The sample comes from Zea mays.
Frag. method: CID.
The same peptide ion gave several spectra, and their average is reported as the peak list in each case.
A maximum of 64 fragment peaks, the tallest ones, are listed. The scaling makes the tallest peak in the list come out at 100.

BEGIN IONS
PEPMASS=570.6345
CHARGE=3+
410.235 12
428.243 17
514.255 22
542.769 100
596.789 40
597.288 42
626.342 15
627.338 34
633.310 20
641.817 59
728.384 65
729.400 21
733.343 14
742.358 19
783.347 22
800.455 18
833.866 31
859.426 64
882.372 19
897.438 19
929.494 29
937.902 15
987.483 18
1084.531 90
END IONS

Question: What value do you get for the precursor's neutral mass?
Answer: The neutral mass is 1708.882 Da, from (m/z − 1.00728) × 3.

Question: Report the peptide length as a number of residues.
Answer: Residues: 15.

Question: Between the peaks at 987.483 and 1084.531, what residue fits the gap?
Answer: The gap amounts to 97.048; the matching residue is proline (P) at residue mass 97.053.

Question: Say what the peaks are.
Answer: y_4 (514.255) | y_5 +L (627.338) | y_6 +T (728.384) | y_7 +M (859.426) | y_8 +Q (987.483) | y_9 +P (1084.531) | y_9²⁺ (542.769) | y_11²⁺ +PT (641.817) | y_13²⁺ +SN (742.358) | b_4 (428.243) | b_6 +PT (626.342) | y_11-NH3²⁺ (633.310) | y_13-H2O²⁺ (733.343) | b_4-H2O (410.235) | y_6 M+1 (729.400)

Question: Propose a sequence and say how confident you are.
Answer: IISNPTPQMTLETHK (0.99)

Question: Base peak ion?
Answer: Peak m/z 542.769 -> y_9²⁺: the last 9 residues (PQMTLETHK), charge 2+.